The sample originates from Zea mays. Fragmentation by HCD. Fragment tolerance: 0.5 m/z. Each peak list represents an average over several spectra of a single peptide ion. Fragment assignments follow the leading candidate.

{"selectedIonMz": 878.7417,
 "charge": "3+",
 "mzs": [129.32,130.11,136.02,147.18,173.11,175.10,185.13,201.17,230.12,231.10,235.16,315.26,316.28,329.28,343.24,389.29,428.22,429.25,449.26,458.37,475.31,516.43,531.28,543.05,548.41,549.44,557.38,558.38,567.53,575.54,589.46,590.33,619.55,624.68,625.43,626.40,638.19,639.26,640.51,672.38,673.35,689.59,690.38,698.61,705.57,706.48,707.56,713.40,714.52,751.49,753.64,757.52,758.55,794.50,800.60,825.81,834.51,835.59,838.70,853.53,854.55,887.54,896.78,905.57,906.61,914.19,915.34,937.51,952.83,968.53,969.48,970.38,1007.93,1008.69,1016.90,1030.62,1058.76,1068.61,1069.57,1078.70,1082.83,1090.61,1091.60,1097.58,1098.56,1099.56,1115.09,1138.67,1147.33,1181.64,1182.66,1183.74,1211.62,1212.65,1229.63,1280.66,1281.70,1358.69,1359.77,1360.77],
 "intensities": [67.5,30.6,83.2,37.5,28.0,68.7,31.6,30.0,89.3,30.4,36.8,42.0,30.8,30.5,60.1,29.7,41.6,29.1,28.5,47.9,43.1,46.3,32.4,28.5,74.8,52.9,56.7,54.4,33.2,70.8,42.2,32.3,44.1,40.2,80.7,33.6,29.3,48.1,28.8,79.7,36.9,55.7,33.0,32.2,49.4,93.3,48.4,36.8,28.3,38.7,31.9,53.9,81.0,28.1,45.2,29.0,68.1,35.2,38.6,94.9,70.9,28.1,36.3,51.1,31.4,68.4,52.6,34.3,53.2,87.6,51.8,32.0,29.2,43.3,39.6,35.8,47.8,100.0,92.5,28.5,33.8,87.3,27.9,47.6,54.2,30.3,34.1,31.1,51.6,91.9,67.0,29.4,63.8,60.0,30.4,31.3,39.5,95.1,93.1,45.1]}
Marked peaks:
- 175.10: y1
- 548.41: y4
- 619.55: y5
- 706.48: y6
- 853.53: y7
- 968.53: y8
- 1097.58: y9
- 1211.62: y10
- 1358.69: y11
- 329.28: b3
- 428.22: b4
- 557.38: b5
- 672.38: b6
- 458.37: b8^2
- 589.46: b10^2
- 1008.69: b17^2
- 449.26: b8-H2O^2
- 887.54: a8
- 136.02: immonium Y
- 673.35: b6 M+1
- 707.56: y6 M+1
- 969.48: y8 M+1
- 1212.65: y10 M+1
- 1359.77: y11 M+1
Top candidate: GRDVEDKDDFVFNEDFSAPLYR
Assignment confidence: 0.99
Monoisotopic mass: 2633.2034 Da | Explained intensity: 30%